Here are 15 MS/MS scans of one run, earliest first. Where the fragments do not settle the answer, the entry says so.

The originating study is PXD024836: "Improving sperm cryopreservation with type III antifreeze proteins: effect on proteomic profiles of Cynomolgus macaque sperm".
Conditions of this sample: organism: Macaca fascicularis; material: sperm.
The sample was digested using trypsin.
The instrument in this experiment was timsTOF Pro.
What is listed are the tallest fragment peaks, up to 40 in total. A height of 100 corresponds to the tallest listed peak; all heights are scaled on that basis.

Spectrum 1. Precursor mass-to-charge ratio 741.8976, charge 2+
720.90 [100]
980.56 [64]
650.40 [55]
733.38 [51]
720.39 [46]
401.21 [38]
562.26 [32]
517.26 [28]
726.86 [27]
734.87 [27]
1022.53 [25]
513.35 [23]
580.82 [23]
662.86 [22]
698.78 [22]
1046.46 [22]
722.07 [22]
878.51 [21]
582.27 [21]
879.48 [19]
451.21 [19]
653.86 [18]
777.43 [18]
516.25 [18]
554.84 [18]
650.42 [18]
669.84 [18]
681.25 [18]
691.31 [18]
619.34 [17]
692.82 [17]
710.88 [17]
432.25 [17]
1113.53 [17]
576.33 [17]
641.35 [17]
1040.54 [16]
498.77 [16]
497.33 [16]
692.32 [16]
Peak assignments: y5 650.40, p-NH3^2 733.38, y4 513.35, y11^2 662.86, y7 878.51, y11-H2O^2 653.86, y10^2 619.34
Plausible peptides:
* SASSK(+43.01)TEVHIRPK (0.40)

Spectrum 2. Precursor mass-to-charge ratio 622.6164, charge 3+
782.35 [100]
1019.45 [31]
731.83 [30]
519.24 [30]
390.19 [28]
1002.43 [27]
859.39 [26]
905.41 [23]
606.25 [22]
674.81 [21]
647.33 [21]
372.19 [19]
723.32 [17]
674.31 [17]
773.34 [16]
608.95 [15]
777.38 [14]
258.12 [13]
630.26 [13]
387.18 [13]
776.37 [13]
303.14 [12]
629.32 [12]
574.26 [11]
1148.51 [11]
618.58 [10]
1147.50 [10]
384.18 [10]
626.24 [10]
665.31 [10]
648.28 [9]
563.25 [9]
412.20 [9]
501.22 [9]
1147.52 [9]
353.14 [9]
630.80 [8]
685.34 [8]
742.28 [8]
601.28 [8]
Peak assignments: y13^2 782.35, y8 1019.45, y12^2 731.83, y4 519.24, y3 390.19, y8-NH3 1002.43, y14-NH3^2 859.39, y7 905.41, b5 606.25, b11^2 isotope 674.81, y5 647.33, y3-H2O 372.19, y12-NH3^2 723.32, b11^2 674.31, y13-H2O^2 773.34, y6 776.37, b2 303.14, y5-H2O 629.32, y9^2 574.26, y4-H2O 501.22, y9 1147.52, y10^2 630.80
Plausible peptides:
* MK(+43.01)TDSLQNEEKEENK (0.85)

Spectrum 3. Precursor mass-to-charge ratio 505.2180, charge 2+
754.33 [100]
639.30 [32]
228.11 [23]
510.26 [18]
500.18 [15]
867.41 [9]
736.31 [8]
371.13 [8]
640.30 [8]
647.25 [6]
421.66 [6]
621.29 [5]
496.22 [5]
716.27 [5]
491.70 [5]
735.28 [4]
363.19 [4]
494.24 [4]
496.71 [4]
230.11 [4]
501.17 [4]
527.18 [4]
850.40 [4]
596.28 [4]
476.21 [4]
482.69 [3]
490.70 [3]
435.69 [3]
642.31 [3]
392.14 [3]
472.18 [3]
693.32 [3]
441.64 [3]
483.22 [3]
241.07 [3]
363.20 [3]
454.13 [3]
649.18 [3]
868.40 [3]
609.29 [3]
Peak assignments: y5 639.30, y4 510.26, b4 500.18, y6 736.31, b3 371.13, b5 647.25, y5-H2O 621.29, p-H2O^2 496.22, b6-H2O 716.27, p-NH3^2 496.71, a4 472.18, y3 363.20
Plausible peptides:
* C(+57.02)ID(-18.01)EFSTR (0.35)

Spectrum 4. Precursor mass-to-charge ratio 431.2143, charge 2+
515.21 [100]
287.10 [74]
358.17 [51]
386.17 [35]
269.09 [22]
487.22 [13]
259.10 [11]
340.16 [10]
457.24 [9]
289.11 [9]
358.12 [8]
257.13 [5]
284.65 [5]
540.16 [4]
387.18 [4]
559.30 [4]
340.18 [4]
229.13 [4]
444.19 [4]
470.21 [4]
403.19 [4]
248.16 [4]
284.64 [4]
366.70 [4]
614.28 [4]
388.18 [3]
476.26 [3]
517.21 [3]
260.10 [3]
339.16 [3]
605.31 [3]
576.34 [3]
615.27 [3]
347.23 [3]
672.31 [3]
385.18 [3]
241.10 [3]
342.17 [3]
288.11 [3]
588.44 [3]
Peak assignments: none
Plausible peptides: unassigned

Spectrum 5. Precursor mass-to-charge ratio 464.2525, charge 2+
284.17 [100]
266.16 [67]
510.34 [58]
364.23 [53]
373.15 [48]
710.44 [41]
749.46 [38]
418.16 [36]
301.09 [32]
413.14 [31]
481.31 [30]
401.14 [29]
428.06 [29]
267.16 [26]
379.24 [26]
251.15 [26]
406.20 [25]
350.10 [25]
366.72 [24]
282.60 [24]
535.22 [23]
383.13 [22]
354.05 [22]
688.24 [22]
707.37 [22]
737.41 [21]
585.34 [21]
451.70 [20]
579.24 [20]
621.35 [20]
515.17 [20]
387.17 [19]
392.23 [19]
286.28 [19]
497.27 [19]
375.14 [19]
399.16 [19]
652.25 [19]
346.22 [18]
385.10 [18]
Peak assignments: y2 284.17, y2-H2O 266.16, y4 510.34, internal-LIH 364.23, y6 710.44, y7-H2O 749.46
Plausible peptides:
* C(+57.02)GTVLIHK (0.50)

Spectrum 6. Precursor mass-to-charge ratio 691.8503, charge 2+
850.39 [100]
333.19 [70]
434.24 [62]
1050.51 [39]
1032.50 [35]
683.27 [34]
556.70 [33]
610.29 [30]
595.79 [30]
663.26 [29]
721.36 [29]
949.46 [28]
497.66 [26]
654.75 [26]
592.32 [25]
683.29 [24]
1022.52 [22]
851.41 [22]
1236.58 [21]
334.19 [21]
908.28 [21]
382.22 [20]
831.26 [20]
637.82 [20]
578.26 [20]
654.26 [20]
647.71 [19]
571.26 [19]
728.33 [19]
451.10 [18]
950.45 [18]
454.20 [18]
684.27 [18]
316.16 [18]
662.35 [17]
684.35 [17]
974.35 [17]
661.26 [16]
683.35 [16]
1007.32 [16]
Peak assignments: b7 850.39, y2 333.19, y3 434.24, b9 1050.51, b9-H2O 1032.50, b10-NH3^2 610.29, b6 721.36, b8 949.46, b5 592.32, a9 1022.52, b10 1236.58, y2-NH3 316.16, y5 662.35, p-NH3^2 683.35
Plausible peptides:
* (-18.01)-ELRPNEEVTWK (0.55)

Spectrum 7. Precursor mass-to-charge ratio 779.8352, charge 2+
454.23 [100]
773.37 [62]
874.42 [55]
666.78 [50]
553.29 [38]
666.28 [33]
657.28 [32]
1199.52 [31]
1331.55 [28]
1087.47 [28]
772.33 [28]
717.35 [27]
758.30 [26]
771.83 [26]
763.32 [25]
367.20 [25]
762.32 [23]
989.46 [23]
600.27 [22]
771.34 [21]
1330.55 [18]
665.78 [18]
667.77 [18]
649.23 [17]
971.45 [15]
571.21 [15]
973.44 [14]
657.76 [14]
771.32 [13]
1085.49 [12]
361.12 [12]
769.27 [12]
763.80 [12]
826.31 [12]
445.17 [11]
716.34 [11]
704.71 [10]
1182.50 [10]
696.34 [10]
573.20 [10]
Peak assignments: y4 454.23, y7 773.37, y8 874.42, y5 553.29, y12-NH3^2 657.28, y11 1199.52, y12 isotope 1331.55, y3 367.20, y11^2 600.27, y12 1330.55, y12^2 665.78, y9-NH3 971.45, b5 571.21, p-NH3^2 771.32, y10 1085.49, b7-NH3 769.27, b8-NH3 826.31, y6 716.34, y11-NH3 1182.50
Plausible peptides:
* EVMND(-18.01)NTGYVSGYK (0.90)

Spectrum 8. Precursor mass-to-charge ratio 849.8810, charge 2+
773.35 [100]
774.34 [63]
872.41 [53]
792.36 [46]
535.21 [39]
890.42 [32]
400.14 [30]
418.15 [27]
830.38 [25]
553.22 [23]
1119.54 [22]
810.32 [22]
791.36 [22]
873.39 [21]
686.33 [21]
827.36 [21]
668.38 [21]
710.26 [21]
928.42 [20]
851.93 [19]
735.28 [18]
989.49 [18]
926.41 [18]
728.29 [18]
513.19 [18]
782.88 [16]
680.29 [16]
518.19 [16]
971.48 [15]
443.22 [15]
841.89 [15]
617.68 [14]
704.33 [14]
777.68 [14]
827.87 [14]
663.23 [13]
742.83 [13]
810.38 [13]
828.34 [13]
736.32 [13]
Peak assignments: y7 773.35, y8 872.41, b4-H2O 400.14, b4 418.15, b7-NH3 810.32, y6-H2O 686.33, b7 827.36, b6-H2O 710.26, b8 926.41, b6 728.29, y9 971.48, y6 704.33
Plausible peptides:
* SQDSYFVVS(-18.01)ATNENR (0.25)
* SQDSYFVVSAT(-18.01)NENR (0.10)
* SQDSYFVVSATNE(-18.01)NR (0.05)

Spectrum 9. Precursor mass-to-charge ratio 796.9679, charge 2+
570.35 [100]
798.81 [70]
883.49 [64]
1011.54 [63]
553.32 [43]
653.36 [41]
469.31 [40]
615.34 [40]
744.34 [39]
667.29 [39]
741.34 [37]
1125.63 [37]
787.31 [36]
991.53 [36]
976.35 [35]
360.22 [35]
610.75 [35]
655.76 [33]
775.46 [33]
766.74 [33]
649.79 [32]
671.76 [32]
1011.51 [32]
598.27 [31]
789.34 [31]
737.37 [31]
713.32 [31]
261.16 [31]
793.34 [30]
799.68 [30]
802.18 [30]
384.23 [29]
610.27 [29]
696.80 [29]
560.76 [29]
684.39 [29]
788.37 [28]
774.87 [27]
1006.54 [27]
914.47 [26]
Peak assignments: y5 570.35, y9 883.49, y10 1011.54, y5-NH3 553.32, b4 469.31, y3 360.22, y2 261.16, b10-NH3 1006.54
Plausible peptides:
* IIAK(+43.01)IQGANAPLVNK (0.40)

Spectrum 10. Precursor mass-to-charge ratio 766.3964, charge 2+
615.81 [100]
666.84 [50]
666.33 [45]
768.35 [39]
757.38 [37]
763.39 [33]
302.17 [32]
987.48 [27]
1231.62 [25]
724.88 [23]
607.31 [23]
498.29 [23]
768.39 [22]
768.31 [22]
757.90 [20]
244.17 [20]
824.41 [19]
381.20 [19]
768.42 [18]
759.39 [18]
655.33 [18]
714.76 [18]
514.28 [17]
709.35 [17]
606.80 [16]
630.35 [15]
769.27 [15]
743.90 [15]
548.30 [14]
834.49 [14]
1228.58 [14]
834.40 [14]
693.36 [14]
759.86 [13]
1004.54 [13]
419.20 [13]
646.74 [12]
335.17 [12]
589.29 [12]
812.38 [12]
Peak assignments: y10^2 615.81, y11^2 isotope 666.84, y11^2 666.33, p-H2O^2 757.38, y6 763.39, b3 302.17, y10-NH3^2 607.31, p-NH3^2 757.90, y2 244.17, y10-H2O^2 606.80, y8 1004.54
Plausible peptides:
* SLTPEQIENIYPK (0.55)

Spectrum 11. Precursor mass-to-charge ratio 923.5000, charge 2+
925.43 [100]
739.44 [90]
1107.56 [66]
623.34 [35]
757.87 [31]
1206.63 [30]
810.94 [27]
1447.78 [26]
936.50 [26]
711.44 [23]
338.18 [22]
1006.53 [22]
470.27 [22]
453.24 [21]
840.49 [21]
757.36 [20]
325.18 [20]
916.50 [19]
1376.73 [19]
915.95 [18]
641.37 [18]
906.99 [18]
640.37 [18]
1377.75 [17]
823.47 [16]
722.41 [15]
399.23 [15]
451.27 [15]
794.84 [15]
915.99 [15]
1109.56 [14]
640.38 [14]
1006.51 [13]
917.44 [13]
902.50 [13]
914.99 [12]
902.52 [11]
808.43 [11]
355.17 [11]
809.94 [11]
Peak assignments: b8 739.44, y9 1107.56, b7-NH3 623.34, y10 1206.63, y13 1447.78, a8 711.44, y2 338.18, y8 1006.53, b5 470.27, b5-NH3 453.24, b9 840.49, y12 1376.73, b14-H2O 1377.75, b9-NH3 823.47, b8-NH3 722.41, b4 399.23, y3 451.27, b7 640.38, p-NH3^2 914.99, y14^2 809.94
Plausible peptides:
* GAVK(+43.01)AGLVTAQENLLYR (0.40)

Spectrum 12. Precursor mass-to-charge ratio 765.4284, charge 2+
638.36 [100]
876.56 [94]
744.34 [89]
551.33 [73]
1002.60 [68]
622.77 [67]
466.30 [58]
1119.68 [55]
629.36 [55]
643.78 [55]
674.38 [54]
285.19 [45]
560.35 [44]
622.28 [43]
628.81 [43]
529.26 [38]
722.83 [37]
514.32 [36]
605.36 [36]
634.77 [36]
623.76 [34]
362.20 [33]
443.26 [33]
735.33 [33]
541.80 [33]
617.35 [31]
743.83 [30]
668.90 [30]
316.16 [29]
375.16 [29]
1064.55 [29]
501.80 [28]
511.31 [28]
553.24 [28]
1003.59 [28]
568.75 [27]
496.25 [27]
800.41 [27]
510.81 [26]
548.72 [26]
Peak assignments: b13-H2O^2 638.36, b8 876.56, b11-H2O^2 551.33, b10-H2O 1002.60, b4 466.30, b11 1119.68, b14-NH3^2 674.38, b11^2 560.35, y11 1064.55, b10-H2O^2 501.80, b10^2 isotope 511.31, b10-NH3 1003.59, b10^2 510.81
Plausible peptides:
* LRPVPSLLGSVSSAF (0.65)

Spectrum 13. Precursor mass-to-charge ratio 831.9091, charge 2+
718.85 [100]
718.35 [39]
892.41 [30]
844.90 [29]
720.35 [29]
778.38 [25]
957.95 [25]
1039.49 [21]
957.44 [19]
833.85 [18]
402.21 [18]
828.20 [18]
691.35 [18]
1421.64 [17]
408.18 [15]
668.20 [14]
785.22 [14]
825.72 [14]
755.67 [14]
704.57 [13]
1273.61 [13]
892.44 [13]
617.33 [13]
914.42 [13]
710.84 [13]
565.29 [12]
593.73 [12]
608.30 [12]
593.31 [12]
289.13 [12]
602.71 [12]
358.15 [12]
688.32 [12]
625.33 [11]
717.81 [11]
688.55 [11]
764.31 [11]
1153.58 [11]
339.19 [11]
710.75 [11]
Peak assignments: y13^2 718.35, y7 778.38, y9 1039.49, y6 691.35
Plausible peptides:
* NLPADLFNSVM(+15.99)NVGR (0.90)

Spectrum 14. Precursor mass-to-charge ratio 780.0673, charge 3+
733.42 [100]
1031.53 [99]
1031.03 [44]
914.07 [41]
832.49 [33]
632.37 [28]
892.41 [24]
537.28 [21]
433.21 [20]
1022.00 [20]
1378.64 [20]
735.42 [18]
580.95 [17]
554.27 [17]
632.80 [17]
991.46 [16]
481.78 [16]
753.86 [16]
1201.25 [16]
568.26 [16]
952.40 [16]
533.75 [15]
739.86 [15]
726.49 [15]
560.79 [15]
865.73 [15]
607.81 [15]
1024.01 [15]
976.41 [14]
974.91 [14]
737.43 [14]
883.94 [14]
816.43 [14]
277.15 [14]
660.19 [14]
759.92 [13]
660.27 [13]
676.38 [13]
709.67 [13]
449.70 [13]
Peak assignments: y7 733.42, y18^2 isotope 1031.53, y18^2 1031.03, y8 832.49, y6 632.37, b2 277.15
Plausible peptides:
* YLEEERPFAIEQVTGMLLAK picked at isotope +1 (0.35)
* YLEEERPFAIEQ(+0.98)VTGMLLAK (0.10)

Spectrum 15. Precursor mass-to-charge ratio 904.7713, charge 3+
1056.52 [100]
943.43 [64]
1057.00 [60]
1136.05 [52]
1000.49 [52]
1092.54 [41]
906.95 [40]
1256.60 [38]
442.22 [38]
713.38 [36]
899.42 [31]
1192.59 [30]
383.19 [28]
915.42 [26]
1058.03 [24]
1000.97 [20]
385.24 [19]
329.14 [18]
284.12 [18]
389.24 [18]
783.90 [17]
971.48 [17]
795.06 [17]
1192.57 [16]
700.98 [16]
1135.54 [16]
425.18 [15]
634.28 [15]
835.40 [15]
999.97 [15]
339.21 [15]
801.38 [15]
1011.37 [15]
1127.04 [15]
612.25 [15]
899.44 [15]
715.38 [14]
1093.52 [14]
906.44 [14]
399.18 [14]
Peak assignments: y19^2 1057.00, y21^2 1136.05, y18^2 1000.49, y20^2 1092.54, b4 442.22, b7 713.38, y22^2 1192.59, y16^2 915.42, y15^2 835.40, y21-H2O^2 1127.04
Plausible peptides:
* AQELSALLGC(+57.02)EVDADQ(+0.98)VILSHSPMK (0.70)